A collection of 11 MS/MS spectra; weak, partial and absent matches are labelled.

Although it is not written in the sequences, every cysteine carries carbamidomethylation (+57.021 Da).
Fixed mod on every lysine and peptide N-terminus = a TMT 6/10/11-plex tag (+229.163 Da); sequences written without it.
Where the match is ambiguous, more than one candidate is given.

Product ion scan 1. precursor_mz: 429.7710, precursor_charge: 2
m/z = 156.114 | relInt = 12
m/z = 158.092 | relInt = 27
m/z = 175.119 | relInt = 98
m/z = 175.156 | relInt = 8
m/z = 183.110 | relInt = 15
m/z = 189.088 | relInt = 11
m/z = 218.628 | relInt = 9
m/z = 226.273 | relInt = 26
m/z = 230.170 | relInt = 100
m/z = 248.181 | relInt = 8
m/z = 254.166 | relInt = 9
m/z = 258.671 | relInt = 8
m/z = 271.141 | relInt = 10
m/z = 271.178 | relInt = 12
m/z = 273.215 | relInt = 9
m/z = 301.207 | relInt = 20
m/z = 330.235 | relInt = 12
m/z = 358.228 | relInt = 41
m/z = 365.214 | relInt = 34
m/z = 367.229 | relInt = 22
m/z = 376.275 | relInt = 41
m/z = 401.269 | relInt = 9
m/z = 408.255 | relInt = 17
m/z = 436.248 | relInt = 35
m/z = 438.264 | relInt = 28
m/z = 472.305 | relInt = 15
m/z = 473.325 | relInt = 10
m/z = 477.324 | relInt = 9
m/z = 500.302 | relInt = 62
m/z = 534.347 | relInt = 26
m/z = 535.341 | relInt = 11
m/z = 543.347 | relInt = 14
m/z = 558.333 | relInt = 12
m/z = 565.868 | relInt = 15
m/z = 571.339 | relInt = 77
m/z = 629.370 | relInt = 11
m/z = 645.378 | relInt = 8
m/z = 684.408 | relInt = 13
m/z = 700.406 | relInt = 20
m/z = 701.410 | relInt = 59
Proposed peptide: AAGAALR, probability 0.90
Modified residues: only the fixed ones
Marked peaks:
230.170: cleaved tag
175.119: y1
571.339: b5
500.302: b4
158.092: y1-NH3
301.207: b1
472.305: a4
543.347: a5
271.178: y2-NH3
558.333: y6
271.141: internal AGAA
273.215: a1
401.269: a3

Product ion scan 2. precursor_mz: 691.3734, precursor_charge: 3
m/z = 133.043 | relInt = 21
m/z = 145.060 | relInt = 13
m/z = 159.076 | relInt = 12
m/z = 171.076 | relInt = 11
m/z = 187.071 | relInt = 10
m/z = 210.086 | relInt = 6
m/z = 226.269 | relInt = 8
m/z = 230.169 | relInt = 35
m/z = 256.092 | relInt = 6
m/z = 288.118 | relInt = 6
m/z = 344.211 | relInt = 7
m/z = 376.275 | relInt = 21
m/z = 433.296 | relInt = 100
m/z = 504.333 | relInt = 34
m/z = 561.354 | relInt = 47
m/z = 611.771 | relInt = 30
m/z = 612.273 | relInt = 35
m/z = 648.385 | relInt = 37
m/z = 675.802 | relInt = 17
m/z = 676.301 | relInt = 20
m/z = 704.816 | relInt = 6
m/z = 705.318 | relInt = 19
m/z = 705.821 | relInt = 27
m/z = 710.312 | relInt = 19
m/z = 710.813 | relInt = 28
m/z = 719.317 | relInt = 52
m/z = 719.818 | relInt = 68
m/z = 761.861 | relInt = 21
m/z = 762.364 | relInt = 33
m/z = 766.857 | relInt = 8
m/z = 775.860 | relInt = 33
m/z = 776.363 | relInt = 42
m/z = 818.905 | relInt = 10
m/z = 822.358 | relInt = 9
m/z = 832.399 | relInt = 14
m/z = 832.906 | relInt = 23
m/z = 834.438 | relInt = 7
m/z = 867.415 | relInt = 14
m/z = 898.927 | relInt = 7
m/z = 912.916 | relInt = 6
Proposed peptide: NPPPLDASEPYNTAK, probability 0.60
Marked peaks:
230.169: cleaved tag
376.275: y1
344.211: b1

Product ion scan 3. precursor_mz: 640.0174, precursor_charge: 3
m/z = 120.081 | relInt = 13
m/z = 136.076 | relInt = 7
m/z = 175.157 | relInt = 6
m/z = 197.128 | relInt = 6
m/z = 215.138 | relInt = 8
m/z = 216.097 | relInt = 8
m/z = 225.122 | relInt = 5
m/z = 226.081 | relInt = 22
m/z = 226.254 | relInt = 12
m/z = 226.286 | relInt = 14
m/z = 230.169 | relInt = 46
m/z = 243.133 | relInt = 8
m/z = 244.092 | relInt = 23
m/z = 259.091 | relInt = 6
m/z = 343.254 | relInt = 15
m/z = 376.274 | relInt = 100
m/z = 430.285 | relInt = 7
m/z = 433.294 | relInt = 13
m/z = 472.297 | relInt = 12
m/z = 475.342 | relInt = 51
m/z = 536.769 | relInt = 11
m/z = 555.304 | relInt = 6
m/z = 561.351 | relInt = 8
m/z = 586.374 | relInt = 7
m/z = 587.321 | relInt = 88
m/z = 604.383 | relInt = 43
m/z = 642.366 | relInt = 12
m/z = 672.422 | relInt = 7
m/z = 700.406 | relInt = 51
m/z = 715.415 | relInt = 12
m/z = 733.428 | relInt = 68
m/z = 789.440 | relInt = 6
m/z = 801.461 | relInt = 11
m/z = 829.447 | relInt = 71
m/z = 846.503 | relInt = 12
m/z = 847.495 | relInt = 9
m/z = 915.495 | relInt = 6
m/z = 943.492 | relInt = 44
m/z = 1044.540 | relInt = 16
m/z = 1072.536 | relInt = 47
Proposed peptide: IEDLENEIEEVK, probability 0.99
Modified residues: only the fixed ones
Marked peaks:
376.274: y1
587.321: b3
829.447: b5
733.428: y4
700.406: b4
475.342: y2
1072.536: b7
230.169: cleaved tag
943.492: b6
604.383: y3
244.092: internal EN
226.081: internal EN-H2O
1044.540: a7
343.254: b1
472.297: b2
715.415: y4-H2O
846.503: y5
243.133: internal LE
216.097: internal EN-CO
215.138: internal LE-CO
586.374: y3-H2O
259.091: internal EE
915.495: a6
225.122: internal LE-H2O

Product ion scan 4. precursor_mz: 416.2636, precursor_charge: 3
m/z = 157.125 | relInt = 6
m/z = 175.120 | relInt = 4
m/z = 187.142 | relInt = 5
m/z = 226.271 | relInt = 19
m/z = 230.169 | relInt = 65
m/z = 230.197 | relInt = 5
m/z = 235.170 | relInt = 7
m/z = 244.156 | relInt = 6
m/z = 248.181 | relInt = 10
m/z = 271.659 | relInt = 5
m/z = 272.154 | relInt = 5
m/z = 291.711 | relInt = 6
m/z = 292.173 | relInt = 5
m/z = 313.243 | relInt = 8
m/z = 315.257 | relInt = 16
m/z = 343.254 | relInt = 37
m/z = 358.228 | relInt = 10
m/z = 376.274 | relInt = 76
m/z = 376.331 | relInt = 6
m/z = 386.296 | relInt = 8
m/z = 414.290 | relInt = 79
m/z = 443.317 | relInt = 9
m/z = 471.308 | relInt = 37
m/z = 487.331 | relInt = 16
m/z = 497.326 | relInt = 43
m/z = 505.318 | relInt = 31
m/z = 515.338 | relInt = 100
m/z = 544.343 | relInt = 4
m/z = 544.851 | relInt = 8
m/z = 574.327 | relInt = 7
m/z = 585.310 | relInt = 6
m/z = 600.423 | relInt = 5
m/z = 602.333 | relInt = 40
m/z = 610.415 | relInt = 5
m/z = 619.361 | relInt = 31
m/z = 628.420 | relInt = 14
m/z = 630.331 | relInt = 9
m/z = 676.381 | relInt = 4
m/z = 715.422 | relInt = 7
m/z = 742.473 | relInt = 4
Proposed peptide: LATLNEK, probability 0.99
Modified residues: only the fixed ones
Marked peaks:
515.338: b3
414.290: b2
376.274: y1
230.169: cleaved tag
497.326: b3-H2O
602.333: y3-NH3
343.254: b1
505.318: y2
619.361: y3
315.257: a1
628.420: b4
386.296: a2
715.422: y4-NH3
244.156: y2-H2O++
600.423: a4
610.415: b4-H2O

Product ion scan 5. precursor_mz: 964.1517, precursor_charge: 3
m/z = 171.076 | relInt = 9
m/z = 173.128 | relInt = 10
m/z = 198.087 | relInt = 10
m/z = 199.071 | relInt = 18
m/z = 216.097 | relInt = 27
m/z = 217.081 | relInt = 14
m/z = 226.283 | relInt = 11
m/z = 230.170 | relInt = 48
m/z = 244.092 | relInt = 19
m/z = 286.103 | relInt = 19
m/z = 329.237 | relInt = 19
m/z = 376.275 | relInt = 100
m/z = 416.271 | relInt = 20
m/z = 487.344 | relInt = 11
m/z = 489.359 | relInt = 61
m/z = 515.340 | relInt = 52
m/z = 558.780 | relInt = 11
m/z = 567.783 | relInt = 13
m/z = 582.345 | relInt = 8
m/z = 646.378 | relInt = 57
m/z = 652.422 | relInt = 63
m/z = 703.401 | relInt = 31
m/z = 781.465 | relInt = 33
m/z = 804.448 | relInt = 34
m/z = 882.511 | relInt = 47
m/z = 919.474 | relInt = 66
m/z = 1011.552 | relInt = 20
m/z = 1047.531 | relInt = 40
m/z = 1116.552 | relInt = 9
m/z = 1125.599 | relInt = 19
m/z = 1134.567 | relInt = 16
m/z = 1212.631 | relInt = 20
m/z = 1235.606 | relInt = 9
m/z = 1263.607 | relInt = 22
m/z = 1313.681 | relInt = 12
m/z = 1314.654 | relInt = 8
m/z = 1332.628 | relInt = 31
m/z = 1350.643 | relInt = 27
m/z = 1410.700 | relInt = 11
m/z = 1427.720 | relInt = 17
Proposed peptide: VSVMGTDQSESINTSNETEYLK, probability 0.99
Modified residues: only the fixed ones
Marked peaks:
376.275: y1
919.474: b7
652.422: y3
489.359: y2
646.378: b4
515.340: b3
230.170: cleaved tag
882.511: y5
1047.531: b8
804.448: b6
781.465: y4
703.401: b5
1332.628: b11-H2O
216.097: internal QS
1350.643: b11
1263.607: b10
1212.631: y8
1011.552: y6
416.271: b2
329.237: b1
244.092: internal DQ
1125.599: y7
199.071: internal TD-H2O
1427.720: y10
1134.567: b9
217.081: internal TD
1313.681: y9
1410.700: y10-NH3
487.344: a3
198.087: internal QS-H2O
1235.606: a10
1116.552: b9-H2O

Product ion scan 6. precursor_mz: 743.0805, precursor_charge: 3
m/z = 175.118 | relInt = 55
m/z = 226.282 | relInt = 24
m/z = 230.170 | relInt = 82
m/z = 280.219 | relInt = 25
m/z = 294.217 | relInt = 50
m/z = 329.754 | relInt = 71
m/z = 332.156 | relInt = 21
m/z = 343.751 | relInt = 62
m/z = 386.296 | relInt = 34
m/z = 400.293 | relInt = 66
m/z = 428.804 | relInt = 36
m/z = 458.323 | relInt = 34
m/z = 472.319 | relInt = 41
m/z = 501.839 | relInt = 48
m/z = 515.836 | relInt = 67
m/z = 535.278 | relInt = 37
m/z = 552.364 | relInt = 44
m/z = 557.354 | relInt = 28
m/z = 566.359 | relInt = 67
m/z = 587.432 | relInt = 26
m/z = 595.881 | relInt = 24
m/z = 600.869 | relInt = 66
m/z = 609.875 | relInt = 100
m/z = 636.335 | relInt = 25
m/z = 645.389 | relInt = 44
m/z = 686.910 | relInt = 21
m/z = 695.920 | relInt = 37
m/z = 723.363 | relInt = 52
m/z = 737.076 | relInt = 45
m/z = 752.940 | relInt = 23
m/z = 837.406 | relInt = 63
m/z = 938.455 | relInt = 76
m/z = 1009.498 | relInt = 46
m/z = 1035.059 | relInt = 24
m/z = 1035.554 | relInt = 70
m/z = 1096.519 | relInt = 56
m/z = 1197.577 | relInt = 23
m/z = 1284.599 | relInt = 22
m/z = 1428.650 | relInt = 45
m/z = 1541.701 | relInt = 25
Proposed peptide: KVLGSSTSATNSTSVSSR, probability 0.99
Modified residues: only the fixed ones
Marked peaks:
609.875: b8++
230.170: cleaved tag
938.455: y9
515.836: b6++
566.359: b7++
400.293: b3++
600.869: b8-H2O++
837.406: y8
343.751: b2++
1096.519: y11
175.118: y1
723.363: y7
294.217: b1++
1009.498: y10
1428.650: y15
737.076: parent-H2O+++
645.389: b9++
472.319: b5++
695.920: b10++
535.278: y5
428.804: b4++
557.354: b7-H2O++
587.432: b1
636.335: y6
1197.577: y12
752.940: b11++
1284.599: y13
686.910: b10-H2O++
332.156: y3-NH3

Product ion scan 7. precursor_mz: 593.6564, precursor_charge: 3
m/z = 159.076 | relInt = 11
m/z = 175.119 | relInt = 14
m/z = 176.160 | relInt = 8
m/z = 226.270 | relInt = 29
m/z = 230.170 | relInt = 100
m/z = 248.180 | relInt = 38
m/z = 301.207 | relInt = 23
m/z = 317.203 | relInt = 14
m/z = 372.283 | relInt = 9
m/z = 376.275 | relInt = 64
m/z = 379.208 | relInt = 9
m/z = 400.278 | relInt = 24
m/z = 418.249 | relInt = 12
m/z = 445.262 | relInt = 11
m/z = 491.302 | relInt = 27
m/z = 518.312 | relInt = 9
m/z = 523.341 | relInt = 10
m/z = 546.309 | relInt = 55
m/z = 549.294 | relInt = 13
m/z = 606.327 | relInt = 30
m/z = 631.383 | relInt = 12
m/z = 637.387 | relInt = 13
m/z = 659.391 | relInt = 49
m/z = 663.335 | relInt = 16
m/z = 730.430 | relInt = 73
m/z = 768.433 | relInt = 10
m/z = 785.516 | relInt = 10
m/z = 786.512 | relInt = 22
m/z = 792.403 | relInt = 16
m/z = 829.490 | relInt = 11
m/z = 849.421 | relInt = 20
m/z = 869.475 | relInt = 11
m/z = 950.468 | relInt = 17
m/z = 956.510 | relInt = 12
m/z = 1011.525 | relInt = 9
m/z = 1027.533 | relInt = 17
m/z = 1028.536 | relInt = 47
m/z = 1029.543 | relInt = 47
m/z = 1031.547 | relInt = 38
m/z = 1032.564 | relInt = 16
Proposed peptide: TNTLAVTGGEDDK, probability 0.99
Modified residues: only the fixed ones
Marked peaks:
230.170: cleaved tag
730.430: b5
376.275: y1
546.309: b3
659.391: b4
606.327: y3
491.302: y2
849.421: y6
950.468: y7
792.403: y5
829.490: b6
445.262: b2
518.312: a3

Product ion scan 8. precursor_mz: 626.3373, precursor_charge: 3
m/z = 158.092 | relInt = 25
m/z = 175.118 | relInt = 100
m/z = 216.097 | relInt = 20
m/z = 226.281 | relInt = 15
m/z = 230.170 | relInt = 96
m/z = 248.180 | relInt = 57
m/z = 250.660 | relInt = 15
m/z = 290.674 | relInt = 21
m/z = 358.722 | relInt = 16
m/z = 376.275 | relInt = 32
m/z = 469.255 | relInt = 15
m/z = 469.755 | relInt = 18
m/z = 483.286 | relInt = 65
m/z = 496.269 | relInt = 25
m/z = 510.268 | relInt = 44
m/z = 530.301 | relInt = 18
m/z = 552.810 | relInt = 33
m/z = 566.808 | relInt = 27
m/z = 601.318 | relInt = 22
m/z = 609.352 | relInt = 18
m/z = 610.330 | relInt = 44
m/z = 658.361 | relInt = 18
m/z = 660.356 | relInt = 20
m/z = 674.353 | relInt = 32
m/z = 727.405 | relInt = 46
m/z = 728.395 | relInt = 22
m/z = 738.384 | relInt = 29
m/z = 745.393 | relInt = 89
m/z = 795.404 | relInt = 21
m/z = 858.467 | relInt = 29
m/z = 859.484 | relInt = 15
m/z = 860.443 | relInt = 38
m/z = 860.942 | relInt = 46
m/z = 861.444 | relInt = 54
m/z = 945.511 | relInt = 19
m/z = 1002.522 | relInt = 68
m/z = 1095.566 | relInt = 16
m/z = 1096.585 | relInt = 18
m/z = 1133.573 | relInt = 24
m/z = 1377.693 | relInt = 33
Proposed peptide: NRPFMGSISQQNIR, probability 0.99
Modified residues: only the fixed ones
Marked peaks:
175.118: y1
230.170: cleaved tag
745.393: y6
1002.522: y9
483.286: b2-NH3
727.405: b4-NH3
610.330: b9++
510.268: b7++
1377.693: y12
674.353: b10++
738.384: b11++
566.808: b8++
158.092: y1-NH3
1133.573: y10
601.318: b9-H2O++
795.404: b12++
290.674: b3-NH3++
216.097: internal SQ
945.511: y8
658.361: y5
530.301: y4
250.660: b2++

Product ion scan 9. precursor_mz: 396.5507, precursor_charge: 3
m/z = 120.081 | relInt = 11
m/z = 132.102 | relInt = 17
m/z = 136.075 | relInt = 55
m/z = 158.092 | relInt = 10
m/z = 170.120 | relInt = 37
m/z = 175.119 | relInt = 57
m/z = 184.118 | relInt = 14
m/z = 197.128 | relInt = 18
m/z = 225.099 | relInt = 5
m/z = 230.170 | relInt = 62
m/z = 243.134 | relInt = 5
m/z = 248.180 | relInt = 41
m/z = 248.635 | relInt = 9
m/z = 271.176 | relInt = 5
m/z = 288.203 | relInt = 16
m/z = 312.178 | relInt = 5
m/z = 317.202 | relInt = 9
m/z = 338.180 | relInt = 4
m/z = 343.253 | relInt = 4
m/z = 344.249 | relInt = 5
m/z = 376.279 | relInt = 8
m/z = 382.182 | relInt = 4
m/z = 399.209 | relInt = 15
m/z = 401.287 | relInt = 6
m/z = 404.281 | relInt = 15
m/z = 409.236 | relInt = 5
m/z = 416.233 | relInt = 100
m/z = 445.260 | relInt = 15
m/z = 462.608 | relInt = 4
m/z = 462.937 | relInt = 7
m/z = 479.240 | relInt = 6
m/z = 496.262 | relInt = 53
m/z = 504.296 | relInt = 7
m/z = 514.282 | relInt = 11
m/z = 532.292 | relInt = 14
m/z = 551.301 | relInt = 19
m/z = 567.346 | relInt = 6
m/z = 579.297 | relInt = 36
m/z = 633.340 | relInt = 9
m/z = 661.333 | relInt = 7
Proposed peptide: ADYIPSHR, probability 0.99
Modified residues: only the fixed ones
Marked peaks:
416.233: b2
230.170: cleaved tag
175.119: y1
136.075: imm Y
496.262: y4
579.297: b3
551.301: a3
399.209: y3
158.092: y1-NH3
248.635: y4++
479.240: y4-NH3
312.178: y2
225.099: internal SH
382.182: y3-NH3

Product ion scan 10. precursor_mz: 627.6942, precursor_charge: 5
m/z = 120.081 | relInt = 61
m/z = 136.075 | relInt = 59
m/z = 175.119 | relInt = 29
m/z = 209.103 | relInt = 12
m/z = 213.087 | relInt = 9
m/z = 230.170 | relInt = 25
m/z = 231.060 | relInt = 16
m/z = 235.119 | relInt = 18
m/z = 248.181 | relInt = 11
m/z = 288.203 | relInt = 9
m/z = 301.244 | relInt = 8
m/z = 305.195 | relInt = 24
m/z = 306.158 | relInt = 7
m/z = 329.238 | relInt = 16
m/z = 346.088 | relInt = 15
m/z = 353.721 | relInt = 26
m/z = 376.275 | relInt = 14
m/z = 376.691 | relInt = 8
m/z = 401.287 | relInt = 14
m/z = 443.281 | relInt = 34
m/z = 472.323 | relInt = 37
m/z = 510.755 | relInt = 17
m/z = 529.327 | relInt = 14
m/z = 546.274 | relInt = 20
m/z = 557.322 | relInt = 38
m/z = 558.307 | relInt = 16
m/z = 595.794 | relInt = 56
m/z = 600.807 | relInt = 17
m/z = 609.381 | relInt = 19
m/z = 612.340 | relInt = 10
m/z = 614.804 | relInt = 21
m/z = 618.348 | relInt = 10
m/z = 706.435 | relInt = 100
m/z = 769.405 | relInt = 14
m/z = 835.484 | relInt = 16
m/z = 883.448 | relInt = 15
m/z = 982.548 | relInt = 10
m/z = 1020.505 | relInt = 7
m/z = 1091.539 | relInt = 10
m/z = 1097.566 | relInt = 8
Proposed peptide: VNNPDNHAHYTEADDDDFEPHAIIR, probability 0.99
Modified residues: only the fixed ones
Marked peaks:
706.435: y6
120.081: imm F
136.075: imm Y
557.322: b3
472.323: y4
443.281: b2
175.119: y1
353.721: y6++
230.170: cleaved tag
305.195: y5++
614.804: b9++
546.274: b8++
609.381: y5
235.119: internal PH
510.755: b7++
329.238: b1
835.484: y7
231.060: internal DD
346.088: internal DDD
883.448: b6
769.405: b5
401.287: y3
529.327: a3
209.103: internal HA
982.548: y8
1091.539: b8
213.087: internal PD
288.203: y2
1097.566: y9
301.244: a1
1020.505: b7
306.158: internal PHA

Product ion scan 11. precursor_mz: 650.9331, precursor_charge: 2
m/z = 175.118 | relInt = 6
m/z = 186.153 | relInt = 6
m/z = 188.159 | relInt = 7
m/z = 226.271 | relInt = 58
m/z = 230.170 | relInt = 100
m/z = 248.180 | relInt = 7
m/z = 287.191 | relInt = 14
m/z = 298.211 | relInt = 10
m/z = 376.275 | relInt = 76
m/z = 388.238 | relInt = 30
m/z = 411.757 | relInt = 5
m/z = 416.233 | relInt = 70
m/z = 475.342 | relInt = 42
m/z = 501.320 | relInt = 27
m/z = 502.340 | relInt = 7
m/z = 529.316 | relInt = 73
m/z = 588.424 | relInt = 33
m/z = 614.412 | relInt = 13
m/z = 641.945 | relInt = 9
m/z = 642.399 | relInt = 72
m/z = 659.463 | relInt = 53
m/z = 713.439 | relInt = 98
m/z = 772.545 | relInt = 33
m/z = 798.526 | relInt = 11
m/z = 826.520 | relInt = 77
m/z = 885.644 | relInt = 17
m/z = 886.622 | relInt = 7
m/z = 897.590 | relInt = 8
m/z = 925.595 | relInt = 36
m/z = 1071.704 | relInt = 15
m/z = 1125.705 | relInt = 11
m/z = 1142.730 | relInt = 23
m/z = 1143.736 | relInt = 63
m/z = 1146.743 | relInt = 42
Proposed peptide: GELLALVK, probability 0.99
Modified residues: only the fixed ones
Marked peaks:
230.170: cleaved tag
713.439: b5
826.520: b6
376.275: y1
529.316: b3
642.399: b4
416.233: b2
659.463: y4
475.342: y2
925.595: b7
588.424: y3
772.545: y5
388.238: a2
501.320: a3
287.191: b1
798.526: a6
298.211: internal LLA
897.590: a7

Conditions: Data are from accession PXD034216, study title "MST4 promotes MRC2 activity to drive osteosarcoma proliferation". Taxon: Homo sapiens. Conditions of this sample: strain: SaOS-2; material: osteosarcoma cells; tmt mix: MST4 overexpression and empty vector control, three replicates each. Protease: trypsin. The mass spectrometer used was Orbitrap Fusion, with HCD as the fragmentation method.